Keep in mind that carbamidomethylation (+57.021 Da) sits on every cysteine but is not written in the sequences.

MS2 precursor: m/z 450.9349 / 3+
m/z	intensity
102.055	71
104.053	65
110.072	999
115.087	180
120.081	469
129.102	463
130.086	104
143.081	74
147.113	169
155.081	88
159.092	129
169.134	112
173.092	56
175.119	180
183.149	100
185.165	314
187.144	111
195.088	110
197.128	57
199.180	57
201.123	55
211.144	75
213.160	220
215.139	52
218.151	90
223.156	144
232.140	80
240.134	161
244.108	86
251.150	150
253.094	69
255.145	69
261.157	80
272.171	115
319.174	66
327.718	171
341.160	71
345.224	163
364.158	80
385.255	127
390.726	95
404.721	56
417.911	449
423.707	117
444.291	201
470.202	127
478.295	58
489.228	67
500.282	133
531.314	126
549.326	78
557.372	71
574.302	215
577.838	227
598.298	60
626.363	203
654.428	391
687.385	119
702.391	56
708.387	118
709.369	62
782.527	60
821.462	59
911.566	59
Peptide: VPGWEKPIVIGR, secure
Mods: none
Error: +0.7 ppm
Explained intensity: 32%
Bond coverage: 11 of 11
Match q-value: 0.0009
Peptide ends: one end was not made by the enzyme
Peak assignments: {"imm E": 102.06, "imm W": 159.09, "a2": 169.13, "y1": 175.12, "b2": 197.13, "y2": 232.14, "y6 2+": 327.72, "internal-PGW": 341.16, "y3": 345.22, "y11 3+": 417.91, "y4": 444.29, "internal-PGWE": 470.20, "y9 2+": 549.33, "y5": 557.37, "y10 2+": 577.84, "internal-PGWEK": 598.30, "y11 2+": 626.36, "y6": 654.43, "y7": 782.53, "y8": 911.57}

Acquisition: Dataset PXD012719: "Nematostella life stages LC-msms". The sample under study is from Nematostella vectensis. The protein sample was treated with trypsin for digestion. Fragmentation was carried out by HCD, with Q Exactive as the instrument.